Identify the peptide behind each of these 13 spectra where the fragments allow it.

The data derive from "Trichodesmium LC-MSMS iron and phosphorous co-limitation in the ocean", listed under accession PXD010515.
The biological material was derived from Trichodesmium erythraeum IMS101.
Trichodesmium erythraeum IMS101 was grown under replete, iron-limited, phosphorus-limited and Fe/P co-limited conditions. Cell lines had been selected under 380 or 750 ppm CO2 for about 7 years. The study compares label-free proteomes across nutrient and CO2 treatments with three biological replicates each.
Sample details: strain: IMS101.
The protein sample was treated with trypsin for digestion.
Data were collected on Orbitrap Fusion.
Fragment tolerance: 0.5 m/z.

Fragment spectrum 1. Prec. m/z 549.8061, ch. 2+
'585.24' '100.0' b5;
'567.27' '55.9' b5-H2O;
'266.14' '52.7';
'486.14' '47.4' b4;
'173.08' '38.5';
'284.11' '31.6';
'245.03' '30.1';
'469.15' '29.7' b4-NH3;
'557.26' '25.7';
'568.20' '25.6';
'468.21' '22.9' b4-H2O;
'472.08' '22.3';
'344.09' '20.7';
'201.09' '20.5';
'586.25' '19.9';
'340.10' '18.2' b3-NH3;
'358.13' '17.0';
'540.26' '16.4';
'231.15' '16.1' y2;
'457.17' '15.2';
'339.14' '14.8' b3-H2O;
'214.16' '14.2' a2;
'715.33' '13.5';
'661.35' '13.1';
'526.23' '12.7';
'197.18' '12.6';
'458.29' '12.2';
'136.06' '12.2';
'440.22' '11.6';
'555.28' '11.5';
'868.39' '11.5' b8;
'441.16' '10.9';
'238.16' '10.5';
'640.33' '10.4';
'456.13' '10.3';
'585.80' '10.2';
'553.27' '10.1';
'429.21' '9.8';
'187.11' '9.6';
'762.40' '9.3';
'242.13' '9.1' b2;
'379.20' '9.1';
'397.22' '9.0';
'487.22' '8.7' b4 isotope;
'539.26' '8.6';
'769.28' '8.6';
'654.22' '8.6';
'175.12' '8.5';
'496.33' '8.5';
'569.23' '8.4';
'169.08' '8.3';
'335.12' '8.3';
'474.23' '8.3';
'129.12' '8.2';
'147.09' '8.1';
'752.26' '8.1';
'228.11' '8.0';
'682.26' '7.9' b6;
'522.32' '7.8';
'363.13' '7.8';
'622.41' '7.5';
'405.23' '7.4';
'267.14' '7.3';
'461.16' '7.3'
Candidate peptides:
- QLDEVPVSIV	0.99
Precursor mass error: +0.7 ppm | Intensity explained: 34%

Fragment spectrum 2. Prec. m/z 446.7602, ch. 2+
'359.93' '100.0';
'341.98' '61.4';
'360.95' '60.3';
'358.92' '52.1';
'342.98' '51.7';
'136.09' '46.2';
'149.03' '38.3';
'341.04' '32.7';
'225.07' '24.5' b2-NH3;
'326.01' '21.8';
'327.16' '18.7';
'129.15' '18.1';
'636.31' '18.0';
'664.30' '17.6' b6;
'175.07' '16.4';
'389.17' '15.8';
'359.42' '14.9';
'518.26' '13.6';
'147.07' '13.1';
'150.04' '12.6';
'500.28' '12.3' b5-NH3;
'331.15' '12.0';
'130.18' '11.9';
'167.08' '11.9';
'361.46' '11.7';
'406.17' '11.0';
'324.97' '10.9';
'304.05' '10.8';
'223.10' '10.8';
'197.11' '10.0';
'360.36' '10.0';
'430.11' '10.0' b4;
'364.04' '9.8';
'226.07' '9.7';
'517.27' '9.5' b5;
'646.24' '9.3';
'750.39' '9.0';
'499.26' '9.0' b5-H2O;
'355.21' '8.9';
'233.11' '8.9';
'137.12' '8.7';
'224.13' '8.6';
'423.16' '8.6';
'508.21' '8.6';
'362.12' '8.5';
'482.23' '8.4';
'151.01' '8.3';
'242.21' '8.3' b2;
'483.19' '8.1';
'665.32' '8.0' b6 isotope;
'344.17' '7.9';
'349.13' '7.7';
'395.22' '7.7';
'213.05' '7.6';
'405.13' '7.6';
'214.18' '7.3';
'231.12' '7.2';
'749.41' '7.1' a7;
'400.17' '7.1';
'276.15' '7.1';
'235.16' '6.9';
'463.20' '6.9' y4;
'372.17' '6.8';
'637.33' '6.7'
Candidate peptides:
- KLTSSFLP	0.99
Precursor mass error: -0.8 ppm | Intensity explained: 11%

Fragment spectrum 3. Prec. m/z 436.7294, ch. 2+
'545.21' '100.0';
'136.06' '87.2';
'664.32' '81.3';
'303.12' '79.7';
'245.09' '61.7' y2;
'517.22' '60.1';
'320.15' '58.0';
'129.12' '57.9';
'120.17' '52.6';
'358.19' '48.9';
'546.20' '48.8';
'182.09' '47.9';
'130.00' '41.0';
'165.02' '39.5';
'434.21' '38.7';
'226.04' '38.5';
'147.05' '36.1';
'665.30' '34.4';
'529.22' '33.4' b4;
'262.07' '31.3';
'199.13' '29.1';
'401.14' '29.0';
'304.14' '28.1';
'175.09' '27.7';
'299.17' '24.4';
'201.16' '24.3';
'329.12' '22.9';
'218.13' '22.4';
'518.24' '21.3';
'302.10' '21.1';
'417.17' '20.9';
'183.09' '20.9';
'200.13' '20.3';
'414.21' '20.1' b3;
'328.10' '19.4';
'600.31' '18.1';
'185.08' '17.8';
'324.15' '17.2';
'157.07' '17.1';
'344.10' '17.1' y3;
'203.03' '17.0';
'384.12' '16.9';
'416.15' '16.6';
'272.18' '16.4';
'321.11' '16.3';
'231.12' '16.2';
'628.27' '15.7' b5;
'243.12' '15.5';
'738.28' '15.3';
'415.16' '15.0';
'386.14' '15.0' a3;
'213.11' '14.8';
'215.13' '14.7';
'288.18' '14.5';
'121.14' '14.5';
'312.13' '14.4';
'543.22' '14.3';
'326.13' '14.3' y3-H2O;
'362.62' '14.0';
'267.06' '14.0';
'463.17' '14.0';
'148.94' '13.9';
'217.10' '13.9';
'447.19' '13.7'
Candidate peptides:
- KVWDVPE	0.75
- none of these	0.25

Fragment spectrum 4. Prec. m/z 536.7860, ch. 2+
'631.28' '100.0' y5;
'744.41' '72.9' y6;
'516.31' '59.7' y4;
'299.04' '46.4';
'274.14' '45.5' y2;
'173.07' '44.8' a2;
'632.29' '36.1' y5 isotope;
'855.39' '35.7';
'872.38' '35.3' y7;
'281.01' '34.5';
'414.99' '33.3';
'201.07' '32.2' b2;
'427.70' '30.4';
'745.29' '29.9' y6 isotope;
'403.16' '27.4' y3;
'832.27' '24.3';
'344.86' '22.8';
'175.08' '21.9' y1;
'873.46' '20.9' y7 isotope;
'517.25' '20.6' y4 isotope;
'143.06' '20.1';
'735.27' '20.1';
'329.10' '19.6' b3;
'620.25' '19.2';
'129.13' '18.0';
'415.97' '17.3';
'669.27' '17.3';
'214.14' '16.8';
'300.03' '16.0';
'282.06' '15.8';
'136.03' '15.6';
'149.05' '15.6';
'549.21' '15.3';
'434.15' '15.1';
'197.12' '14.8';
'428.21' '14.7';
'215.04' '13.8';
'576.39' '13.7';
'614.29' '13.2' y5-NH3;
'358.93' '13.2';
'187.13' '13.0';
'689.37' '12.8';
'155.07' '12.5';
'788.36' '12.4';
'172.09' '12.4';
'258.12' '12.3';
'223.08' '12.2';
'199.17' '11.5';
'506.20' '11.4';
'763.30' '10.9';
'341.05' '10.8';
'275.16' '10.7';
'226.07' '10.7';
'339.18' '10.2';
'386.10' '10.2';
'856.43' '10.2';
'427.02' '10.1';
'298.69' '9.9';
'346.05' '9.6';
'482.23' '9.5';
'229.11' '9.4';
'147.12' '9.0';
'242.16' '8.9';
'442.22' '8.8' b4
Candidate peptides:
- AEQIDLEVR	0.99
Precursor mass error: +1.3 ppm | Intensity explained: 43%

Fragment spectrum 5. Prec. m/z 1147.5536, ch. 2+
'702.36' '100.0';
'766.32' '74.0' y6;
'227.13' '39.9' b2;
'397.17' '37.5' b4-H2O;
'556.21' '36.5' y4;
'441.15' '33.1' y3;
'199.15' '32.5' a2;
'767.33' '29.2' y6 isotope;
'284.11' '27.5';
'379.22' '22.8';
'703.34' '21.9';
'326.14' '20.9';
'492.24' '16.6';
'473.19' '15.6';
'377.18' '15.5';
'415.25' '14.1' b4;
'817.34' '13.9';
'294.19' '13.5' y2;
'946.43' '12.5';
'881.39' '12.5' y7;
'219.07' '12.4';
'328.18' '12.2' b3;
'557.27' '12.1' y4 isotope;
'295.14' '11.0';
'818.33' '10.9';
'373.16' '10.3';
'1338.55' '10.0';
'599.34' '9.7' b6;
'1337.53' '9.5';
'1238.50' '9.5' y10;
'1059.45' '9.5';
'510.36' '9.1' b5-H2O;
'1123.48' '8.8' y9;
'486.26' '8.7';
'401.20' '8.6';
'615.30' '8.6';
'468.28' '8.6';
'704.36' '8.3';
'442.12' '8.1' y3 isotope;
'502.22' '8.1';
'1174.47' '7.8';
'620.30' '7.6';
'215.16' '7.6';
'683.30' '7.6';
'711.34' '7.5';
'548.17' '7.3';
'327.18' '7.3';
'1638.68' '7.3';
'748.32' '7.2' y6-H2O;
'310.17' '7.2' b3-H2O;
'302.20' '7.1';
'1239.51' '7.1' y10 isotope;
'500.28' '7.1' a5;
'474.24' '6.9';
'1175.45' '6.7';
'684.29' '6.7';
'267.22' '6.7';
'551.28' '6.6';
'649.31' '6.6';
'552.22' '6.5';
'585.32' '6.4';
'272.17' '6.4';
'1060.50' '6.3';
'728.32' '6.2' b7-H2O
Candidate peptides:
- IITSIAM[Oxidation]FYDLEDPIDFM[Oxidation]K	0.99
Precursor mass error: +1.2 ppm | Intensity explained: 45%

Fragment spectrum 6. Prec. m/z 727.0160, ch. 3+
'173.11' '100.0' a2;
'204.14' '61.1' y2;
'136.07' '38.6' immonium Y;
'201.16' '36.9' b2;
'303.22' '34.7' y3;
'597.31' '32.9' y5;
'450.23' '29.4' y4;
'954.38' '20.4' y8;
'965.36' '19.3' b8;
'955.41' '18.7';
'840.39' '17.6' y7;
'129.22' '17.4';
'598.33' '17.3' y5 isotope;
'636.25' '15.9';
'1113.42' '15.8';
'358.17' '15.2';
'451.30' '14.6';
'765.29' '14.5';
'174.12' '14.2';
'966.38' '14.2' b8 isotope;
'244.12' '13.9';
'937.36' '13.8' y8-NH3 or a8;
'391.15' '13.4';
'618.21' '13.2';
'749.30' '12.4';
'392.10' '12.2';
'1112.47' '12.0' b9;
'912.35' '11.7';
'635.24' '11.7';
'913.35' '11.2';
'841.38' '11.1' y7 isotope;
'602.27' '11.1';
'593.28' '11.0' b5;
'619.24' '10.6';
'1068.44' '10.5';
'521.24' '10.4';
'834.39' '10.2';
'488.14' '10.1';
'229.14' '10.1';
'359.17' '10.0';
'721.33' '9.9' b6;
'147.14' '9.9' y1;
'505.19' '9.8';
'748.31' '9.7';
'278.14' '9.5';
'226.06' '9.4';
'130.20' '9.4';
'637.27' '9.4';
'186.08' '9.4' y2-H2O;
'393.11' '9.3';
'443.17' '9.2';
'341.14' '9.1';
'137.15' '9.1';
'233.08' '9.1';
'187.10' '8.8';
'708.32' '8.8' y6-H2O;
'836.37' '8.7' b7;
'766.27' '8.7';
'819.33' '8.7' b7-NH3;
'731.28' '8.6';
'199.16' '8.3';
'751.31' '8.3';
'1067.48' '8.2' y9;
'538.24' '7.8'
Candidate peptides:
- SLYNDKDEFLNNEFFVGK	0.99
Precursor mass error: -0.4 ppm | Intensity explained: 54%

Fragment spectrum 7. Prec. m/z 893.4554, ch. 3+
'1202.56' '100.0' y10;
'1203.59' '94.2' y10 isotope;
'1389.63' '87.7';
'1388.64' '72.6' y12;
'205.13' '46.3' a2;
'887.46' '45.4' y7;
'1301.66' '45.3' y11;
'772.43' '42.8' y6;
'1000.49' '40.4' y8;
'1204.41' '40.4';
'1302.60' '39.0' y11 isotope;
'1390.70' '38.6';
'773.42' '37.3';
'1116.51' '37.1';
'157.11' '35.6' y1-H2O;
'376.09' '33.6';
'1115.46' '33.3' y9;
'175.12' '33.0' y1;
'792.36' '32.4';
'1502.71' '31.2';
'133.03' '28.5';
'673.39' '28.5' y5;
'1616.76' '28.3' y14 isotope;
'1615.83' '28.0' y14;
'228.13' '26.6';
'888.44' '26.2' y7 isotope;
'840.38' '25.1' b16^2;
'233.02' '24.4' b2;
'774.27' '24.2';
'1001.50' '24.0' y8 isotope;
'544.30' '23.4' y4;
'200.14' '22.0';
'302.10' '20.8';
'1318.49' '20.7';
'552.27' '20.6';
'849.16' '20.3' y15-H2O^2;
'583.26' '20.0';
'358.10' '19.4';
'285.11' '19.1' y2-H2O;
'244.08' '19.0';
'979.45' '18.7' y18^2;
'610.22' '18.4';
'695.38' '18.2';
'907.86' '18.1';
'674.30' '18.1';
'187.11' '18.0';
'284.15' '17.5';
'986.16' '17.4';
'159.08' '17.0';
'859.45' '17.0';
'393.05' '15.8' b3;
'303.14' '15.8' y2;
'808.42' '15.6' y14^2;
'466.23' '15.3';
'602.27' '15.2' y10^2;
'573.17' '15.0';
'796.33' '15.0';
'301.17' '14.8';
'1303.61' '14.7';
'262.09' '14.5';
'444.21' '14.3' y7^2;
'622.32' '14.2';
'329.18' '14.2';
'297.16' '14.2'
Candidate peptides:
- TMC[Carbamidomethyl]TNLGVSVNLSVSDIDVEQIKR	0.99
Precursor mass error: +1.1 ppm | Intensity explained: 53%

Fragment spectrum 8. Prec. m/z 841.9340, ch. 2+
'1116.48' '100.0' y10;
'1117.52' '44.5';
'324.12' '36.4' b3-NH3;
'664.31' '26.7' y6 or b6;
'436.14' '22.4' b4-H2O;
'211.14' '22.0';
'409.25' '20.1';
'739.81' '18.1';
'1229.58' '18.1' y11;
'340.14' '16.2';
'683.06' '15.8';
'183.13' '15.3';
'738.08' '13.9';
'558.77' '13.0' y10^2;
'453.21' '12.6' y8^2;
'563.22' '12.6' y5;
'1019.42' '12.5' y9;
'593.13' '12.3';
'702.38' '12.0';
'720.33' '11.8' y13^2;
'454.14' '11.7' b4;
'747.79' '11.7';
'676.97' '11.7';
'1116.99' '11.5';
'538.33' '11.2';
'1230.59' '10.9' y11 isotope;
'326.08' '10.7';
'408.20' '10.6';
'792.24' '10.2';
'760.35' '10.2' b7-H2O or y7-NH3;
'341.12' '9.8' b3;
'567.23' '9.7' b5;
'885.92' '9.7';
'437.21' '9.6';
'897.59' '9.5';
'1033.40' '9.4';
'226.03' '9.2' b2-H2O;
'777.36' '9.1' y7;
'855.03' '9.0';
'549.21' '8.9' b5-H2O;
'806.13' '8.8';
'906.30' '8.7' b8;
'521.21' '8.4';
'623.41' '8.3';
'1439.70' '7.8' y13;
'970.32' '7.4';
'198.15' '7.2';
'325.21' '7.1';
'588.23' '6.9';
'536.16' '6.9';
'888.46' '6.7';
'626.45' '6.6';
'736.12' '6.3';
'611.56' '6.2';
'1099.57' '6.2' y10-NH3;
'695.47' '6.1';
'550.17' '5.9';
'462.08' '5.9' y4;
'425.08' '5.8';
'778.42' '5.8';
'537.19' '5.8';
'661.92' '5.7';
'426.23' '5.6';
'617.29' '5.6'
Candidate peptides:
- QDPILPNQITTEADK	0.99
Precursor mass error: +0.7 ppm | Intensity explained: 46%

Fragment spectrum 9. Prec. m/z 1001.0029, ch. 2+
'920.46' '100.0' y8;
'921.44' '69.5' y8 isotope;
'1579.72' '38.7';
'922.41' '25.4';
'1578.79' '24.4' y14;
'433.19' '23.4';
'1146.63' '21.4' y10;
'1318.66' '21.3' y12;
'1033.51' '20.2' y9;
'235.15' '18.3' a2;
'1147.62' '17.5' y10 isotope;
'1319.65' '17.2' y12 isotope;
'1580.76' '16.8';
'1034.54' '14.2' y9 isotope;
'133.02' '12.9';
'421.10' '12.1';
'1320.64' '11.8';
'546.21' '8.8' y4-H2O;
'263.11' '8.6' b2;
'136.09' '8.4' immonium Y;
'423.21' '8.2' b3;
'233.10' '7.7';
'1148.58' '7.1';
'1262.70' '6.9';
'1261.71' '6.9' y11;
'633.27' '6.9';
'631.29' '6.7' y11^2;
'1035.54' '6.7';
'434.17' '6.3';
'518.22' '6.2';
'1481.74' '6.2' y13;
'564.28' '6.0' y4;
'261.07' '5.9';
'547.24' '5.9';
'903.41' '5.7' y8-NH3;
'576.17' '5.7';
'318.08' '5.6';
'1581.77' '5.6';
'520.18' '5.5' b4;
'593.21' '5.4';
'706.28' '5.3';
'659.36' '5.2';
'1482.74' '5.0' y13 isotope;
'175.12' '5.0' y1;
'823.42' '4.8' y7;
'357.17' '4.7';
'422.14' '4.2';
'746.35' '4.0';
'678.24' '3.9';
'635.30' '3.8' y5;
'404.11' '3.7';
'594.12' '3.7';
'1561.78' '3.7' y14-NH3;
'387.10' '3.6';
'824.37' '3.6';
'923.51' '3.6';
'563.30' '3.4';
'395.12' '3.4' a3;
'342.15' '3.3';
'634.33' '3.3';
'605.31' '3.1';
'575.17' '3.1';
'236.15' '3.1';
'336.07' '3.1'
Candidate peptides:
- VYC[Carbamidomethyl]PYGDLLPGMAYLIR	0.99
Precursor mass error: +0.6 ppm | Intensity explained: 59%

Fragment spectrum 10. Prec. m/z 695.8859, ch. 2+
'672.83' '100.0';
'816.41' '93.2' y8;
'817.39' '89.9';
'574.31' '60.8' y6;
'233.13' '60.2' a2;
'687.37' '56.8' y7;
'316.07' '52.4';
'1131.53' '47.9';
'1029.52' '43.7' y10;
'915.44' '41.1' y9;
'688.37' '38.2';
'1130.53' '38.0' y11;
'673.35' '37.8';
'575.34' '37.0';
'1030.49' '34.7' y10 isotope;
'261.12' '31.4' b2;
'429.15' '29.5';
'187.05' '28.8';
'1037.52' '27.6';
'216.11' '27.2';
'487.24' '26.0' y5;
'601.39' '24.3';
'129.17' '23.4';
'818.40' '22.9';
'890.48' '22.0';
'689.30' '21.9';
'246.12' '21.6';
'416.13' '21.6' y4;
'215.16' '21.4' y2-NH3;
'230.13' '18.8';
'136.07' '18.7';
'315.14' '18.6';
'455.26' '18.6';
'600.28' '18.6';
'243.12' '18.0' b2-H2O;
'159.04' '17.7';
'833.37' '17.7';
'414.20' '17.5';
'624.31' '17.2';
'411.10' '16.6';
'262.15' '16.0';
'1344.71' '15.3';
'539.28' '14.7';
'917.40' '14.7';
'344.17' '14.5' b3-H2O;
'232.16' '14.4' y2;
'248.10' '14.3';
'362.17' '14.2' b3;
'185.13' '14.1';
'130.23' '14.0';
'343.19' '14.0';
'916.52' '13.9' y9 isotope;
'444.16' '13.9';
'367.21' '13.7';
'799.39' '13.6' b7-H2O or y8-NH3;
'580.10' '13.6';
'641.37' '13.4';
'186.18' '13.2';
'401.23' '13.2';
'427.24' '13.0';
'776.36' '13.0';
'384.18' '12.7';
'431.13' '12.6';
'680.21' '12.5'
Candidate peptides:
- FLTNVELSAALGR	0.99
Precursor mass error: -3.1 ppm | Intensity explained: 36%

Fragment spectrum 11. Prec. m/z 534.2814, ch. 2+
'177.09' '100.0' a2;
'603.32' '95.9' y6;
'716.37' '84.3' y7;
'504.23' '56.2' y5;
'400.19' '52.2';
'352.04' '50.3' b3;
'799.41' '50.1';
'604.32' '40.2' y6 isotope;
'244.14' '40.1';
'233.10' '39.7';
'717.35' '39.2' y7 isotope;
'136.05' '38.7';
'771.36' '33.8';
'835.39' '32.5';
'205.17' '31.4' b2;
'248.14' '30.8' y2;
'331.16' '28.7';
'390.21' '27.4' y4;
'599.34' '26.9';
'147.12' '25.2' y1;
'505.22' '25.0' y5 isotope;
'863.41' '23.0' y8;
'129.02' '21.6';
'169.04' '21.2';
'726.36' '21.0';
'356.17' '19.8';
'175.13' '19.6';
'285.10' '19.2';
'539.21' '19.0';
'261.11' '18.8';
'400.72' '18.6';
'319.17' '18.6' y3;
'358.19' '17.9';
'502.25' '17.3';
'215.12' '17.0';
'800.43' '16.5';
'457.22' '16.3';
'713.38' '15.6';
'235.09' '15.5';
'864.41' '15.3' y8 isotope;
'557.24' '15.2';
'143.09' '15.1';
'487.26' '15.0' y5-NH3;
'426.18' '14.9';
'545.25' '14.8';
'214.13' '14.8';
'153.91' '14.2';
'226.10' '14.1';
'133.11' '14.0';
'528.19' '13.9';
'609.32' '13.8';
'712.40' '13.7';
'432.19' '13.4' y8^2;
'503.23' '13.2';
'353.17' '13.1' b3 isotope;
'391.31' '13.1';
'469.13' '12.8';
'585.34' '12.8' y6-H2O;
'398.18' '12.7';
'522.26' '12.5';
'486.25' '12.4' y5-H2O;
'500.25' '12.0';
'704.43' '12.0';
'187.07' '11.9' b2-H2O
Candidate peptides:
- GFM[Oxidation]IVNAATK	0.99
Precursor mass error: +0.1 ppm | Intensity explained: 46%

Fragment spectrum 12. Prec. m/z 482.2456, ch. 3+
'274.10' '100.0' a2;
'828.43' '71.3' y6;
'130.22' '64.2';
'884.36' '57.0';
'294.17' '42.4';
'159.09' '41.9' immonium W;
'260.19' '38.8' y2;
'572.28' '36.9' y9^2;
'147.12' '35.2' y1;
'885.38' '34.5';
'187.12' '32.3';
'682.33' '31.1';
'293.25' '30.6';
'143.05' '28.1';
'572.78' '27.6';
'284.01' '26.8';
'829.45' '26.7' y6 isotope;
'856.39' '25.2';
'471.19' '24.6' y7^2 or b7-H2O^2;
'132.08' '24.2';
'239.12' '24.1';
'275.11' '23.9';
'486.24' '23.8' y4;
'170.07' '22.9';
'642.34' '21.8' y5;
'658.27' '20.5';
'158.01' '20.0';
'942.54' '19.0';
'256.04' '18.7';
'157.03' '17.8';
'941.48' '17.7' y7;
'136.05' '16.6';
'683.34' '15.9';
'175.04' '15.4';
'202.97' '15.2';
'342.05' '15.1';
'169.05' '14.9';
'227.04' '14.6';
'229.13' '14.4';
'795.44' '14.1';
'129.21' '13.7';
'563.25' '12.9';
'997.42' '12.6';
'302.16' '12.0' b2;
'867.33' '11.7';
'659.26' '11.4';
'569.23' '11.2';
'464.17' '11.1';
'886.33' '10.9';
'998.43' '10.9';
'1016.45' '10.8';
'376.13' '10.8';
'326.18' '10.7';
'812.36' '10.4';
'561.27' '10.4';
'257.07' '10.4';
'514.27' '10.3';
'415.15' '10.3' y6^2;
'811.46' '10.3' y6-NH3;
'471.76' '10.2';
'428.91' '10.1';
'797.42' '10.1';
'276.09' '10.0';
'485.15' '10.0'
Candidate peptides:
- DWSDLWRPELK	0.99
Precursor mass error: +0.2 ppm | Intensity explained: 33%

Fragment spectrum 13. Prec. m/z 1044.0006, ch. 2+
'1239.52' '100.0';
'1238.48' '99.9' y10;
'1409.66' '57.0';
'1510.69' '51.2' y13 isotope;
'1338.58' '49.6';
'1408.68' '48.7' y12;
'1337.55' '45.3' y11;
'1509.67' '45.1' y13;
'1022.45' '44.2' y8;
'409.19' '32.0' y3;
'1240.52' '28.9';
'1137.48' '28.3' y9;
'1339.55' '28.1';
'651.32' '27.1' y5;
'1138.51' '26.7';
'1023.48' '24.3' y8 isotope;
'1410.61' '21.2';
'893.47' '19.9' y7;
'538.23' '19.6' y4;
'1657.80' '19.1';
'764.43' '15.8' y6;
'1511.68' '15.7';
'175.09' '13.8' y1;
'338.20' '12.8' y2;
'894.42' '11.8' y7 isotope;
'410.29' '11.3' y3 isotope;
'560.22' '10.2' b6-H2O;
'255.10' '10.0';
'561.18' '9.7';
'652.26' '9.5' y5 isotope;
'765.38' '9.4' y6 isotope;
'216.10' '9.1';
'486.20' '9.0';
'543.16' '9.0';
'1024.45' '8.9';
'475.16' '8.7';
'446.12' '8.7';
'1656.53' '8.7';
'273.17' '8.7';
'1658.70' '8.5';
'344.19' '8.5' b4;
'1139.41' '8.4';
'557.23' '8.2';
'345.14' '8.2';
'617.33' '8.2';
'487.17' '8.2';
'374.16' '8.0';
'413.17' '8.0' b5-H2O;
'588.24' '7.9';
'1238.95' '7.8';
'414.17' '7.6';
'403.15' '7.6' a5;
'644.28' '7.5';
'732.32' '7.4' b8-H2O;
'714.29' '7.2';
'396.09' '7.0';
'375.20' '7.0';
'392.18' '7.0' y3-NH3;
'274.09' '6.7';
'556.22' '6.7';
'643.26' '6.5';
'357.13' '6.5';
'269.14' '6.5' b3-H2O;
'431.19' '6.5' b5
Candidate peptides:
- ASQGSFTAVTDEEILEAYR	0.99
Precursor mass error: +0.6 ppm | Intensity explained: 52%